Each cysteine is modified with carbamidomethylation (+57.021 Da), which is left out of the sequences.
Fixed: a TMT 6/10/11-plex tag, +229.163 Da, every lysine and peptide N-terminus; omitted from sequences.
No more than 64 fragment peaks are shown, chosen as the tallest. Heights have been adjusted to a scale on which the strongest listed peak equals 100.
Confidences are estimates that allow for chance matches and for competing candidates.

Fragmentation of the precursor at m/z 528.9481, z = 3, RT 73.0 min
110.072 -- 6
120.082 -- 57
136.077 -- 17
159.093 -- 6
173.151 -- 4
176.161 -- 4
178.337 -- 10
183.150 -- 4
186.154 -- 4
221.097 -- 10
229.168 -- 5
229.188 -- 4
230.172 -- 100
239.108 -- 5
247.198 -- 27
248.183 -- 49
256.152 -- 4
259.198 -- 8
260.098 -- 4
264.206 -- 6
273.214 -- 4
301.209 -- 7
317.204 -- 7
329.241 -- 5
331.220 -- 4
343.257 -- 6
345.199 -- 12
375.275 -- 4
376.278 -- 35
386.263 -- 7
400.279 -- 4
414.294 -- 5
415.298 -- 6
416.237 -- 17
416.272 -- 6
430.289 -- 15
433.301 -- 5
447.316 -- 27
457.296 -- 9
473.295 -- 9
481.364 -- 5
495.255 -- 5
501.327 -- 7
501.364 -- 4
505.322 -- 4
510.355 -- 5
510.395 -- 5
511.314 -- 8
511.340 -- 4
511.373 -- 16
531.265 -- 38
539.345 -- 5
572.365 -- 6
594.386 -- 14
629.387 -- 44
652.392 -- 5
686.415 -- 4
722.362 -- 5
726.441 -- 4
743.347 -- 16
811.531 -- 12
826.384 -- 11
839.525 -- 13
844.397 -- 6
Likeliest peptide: DADPDTFFAK
Match confidence: 99%
Molecular formula: C67[13C]8H111N13[15N]2O22; Monoisotopic mass: 1583.8237 Da; Intensity explained: 46%; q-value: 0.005; Measured neutral mass: 1583.822 Da
Marked peaks:
230.172 → intact tag
120.082 → immonium F
531.265 → b3
376.278 → y1
447.316 → y2
416.237 → b2
743.347 → b5
430.289 → y2-NH3
594.386 → y3
345.199 → b1
826.384 → b6-H2O
317.204 → a1
844.397 → b6

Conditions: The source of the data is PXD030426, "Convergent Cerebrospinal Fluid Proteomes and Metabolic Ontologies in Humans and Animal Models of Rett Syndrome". Species in the dataset: Homo sapiens and Rattus norvegicus. Proteins were proteolysed with trypsin. The fragmentation method was HCD, and the measurements were made on Orbitrap Fusion Lumos.